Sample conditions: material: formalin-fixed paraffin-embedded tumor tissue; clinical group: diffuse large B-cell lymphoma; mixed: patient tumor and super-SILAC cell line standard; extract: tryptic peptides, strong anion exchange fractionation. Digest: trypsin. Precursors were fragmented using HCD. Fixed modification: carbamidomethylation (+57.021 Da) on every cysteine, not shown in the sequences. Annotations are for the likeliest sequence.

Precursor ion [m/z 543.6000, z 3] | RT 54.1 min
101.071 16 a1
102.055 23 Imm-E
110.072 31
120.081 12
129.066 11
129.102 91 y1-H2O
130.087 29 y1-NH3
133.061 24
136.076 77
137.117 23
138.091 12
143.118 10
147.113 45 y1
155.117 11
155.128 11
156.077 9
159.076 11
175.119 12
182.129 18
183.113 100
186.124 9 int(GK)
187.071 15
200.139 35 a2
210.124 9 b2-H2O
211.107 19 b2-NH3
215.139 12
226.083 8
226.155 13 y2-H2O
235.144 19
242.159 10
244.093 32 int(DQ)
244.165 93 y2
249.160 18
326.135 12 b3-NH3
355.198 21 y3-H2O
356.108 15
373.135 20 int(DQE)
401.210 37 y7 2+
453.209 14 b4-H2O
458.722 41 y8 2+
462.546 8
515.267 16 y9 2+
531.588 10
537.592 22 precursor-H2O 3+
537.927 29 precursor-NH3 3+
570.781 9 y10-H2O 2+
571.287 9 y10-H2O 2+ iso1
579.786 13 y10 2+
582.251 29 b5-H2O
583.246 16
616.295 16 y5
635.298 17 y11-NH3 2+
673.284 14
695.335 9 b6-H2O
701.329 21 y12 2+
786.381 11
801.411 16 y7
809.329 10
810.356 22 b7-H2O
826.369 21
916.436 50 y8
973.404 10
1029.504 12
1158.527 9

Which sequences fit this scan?
1) QVDQELN[Deamidated]GKQDEPK	99%

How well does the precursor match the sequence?
Calculation gives m/z 543.5969, hence an error of +5.7 ppm.

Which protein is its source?
BCL2/adenovirus E1B 19 kDa protein-interacting protein 2 (BNIP2, Q12982), residues 298 to 311.